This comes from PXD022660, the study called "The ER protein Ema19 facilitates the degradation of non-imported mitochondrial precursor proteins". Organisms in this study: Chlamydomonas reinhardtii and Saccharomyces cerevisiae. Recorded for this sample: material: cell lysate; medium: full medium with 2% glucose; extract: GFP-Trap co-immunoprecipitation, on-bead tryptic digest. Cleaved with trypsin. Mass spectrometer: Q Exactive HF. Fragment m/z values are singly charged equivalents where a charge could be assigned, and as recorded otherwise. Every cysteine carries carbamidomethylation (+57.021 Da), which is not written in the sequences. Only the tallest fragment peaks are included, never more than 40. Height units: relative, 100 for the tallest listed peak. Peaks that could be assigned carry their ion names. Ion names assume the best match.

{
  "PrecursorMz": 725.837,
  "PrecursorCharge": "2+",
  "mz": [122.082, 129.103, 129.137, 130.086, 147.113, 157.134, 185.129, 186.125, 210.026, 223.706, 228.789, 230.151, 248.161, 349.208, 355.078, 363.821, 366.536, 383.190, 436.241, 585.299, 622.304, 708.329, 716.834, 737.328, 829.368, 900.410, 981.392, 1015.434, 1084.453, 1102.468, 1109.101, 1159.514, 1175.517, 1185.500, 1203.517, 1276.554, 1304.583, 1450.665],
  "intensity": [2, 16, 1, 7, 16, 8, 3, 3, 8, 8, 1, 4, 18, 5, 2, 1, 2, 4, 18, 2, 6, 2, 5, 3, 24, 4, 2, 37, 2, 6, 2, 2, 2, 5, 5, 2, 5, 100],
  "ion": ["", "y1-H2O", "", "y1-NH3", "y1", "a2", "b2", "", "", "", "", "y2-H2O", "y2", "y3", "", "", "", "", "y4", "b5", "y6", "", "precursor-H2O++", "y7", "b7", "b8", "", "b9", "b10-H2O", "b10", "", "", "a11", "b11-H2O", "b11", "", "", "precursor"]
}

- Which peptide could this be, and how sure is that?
  ALERDEDADSTTK
Match confidence: firm

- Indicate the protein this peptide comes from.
  Heat shock protein 104 (HSP104, P31539, Saccharomyces cerevisiae), residues 430 to 442.

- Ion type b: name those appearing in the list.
  b2, b5, b7, b8, b9, b10 and b11.